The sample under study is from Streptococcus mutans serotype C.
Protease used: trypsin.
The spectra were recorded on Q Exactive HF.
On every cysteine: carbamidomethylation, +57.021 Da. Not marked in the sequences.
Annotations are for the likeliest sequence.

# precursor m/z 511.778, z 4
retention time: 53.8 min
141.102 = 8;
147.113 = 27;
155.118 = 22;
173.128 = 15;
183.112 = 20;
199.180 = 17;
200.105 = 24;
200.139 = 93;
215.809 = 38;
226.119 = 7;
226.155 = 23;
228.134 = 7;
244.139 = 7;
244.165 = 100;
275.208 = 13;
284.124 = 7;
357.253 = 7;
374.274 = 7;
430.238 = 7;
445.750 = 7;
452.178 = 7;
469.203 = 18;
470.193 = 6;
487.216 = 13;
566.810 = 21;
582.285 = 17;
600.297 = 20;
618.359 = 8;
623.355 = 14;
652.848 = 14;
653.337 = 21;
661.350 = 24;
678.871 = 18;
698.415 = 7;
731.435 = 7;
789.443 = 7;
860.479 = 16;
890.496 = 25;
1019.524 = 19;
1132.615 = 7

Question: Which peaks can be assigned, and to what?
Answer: 147.113 y1; 200.105 b2; 275.208 y2; 284.124 b3-NH3; 357.253 y3-NH3; 374.274 y3; 445.750 y8++; 469.203 b5-H2O; 470.193 b5-NH3; 487.216 b5; 566.810 y10++; 582.285 b6-H2O; 600.297 b6; 623.355 y11++; 661.350 y6; 678.871 y12-NH3++; 789.443 y7; 890.496 y8; 1019.524 y9; 1132.615 y10

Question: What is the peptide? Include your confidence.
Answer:
  QATEGLAQLIETKGDDVKK (very strong, 99%)

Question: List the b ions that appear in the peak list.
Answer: b2, b5 and b6.

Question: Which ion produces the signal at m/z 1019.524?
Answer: m/z 1019.524 is due to y9, that is, the last 9 residues (ETKGDDVKK), charge 1+.